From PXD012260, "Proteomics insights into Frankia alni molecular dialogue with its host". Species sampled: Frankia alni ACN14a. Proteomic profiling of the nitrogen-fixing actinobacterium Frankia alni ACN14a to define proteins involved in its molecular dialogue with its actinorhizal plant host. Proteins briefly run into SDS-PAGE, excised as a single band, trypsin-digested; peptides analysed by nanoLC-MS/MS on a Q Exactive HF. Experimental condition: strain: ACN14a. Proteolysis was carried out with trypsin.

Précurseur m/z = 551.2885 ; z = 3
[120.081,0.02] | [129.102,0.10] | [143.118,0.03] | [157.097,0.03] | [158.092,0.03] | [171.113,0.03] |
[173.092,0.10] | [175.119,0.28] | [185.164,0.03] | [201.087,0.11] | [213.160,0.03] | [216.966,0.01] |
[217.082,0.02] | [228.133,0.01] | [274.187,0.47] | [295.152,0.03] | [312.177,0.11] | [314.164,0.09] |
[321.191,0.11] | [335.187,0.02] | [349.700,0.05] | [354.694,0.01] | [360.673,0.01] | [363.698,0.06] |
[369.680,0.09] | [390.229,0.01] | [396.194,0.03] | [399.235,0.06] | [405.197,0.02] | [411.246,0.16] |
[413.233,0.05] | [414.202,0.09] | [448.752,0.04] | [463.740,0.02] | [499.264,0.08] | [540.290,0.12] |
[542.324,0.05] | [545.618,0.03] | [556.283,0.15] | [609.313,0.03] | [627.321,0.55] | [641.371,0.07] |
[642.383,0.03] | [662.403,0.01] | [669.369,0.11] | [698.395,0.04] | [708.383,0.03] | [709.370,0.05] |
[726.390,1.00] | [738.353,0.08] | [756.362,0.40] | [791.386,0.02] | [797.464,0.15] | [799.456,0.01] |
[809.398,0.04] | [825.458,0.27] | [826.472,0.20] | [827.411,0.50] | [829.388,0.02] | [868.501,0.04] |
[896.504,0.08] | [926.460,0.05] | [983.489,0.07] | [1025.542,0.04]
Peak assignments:
internal GV-CO	129.102
internal GL-CO	143.118
internal GV	157.097
y1-NH3	158.092
internal GL	171.113
internal AE-CO	173.092
y1	175.119
internal AE	201.087
internal ES	217.082
internal GLG	228.133
y2-NH3	295.152
y2	312.177
y5^2+	314.164
b6^2+	335.187
b7-H2O^2+	354.694
b7^2+	363.698
y6-H2O^2+	369.680
y7-H2O^2+	405.197
y3	411.246
b8^2+	413.233
y7^2+	414.202
b9^2+	448.752
y8^2+	463.740
b4	499.264
y4	540.290
precursor-NH3^3+	545.618
b5	556.283
y5-H2O	609.313
y5	627.321
a6	641.371
b6	669.369
a7	698.395
b7-H2O	708.383
b7-NH3	709.370
b7	726.390
y6-H2O	738.353
y6	756.362
a8	797.464
y7-H2O	809.398
b8	825.458
a9	868.501
b9	896.504
y8	926.460
y9	983.489
b10	1025.542
Rank 1: QRVDGLGVAESEVHR
Assignment confidence: 99%
Modified residues: none | Molecular formula: C68H114N24O24 | Explained intensity: 75% | Backbone bonds with an ion: 11 of 14 | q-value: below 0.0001 | From protein: Protein translocase subunit SecD (secD, Q0RNU3) | Neutral mass: 1650.844 Da